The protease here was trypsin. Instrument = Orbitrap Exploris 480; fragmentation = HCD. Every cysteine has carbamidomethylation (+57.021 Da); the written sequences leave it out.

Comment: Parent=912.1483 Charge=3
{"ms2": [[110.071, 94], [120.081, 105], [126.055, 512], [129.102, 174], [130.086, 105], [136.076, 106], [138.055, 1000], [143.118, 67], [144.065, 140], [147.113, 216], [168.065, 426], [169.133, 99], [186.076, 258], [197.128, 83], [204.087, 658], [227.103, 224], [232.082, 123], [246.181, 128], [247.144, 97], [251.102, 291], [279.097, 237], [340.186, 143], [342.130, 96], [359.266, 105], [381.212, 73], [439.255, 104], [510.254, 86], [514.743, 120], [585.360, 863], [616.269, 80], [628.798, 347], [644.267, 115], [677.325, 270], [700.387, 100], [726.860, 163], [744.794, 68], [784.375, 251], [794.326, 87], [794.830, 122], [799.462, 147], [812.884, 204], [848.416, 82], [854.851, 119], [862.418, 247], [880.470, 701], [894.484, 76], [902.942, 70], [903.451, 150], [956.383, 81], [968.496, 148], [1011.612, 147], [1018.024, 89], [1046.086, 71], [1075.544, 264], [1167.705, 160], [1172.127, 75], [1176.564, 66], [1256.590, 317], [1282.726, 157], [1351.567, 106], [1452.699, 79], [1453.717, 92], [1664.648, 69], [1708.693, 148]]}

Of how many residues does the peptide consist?
The peptide has 24 residues.

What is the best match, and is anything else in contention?
DYIDHVERVEPVDGVVLVDPELVK [99%]

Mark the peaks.
H immonium (110.071), y1-H2O+ (129.102), y1-NH3+ (130.086), Y immonium (136.076), y1+ (147.113), internal PV-CO (169.133), internal PV (197.128), internal EP (227.103), y2+ (246.181), a2+ (251.102), b2+ (279.097), internal PEL (340.186), internal DPE (342.130), y3+ (359.266), internal PELV (439.255), b8++ (514.743), y5+ (585.360), a5+ (616.269), b10++ (628.798), b5+ (644.267), b11++ (677.325), y6+ (700.387), b12++ (726.860), b13++ (784.375), y7+ (799.462), b14++ (812.884), b15++ (862.418), b16-H2O++ (902.942), b16-H2O++ isotope (903.451), b17++ (968.496), y9+ (1011.612), b18++ (1018.024), y19++ (1046.086), b19++ (1075.544), y11+ (1167.705), y21++ (1172.127), b10+ (1256.590), y12+ (1282.726), b12+ (1452.699)

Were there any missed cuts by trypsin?
1 in total, after R8.

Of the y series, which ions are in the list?
y1, y2, y3, y5, y6, y7, y9, y11, y12, y19 and y21.